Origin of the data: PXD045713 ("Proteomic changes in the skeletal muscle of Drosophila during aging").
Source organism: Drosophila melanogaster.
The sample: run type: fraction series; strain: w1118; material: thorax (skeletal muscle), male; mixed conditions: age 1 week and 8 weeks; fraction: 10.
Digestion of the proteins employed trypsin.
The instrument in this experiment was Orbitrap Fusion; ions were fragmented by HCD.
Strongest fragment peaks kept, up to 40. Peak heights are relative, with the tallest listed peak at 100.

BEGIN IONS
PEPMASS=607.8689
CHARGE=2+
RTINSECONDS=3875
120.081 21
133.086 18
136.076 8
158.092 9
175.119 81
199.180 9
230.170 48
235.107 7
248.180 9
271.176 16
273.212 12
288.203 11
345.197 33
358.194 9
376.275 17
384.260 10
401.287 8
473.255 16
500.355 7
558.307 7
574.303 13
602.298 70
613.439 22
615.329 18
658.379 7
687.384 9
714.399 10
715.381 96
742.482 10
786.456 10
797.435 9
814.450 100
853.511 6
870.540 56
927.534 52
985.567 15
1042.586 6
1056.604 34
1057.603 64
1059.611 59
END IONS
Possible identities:
1. [+229.1629]-DQELVLIR | 99%
Formula: C51[13C]4H96N13[15N]O16
Monoisotopic mass: 1213.7233 Da
Matched intensity: 67%
From protein: PCI domain-containing protein 2 homolog (PCID2, Q9VTL1)
Protein positions: 298-305
Taxon: Drosophila melanogaster
Peaks accounted for:
m/z 158.092: y(1)-NH3
m/z 175.119: y(1)
m/z 230.170: whole tag
m/z 271.176: y(2)-NH3
m/z 288.203: y(2)
m/z 345.197: b(1)
m/z 384.260: y(3)-NH3
m/z 401.287: y(3)
m/z 473.255: b(2)
m/z 500.355: y(4)
m/z 574.303: a(3)
m/z 602.298: b(3)
m/z 613.439: y(5)
m/z 687.384: a(4)
m/z 715.381: b(4)
m/z 742.482: y(6)
m/z 786.456: a(5)
m/z 814.450: b(5)
m/z 853.511: y(7)-NH3
m/z 870.540: y(7)
m/z 927.534: b(6)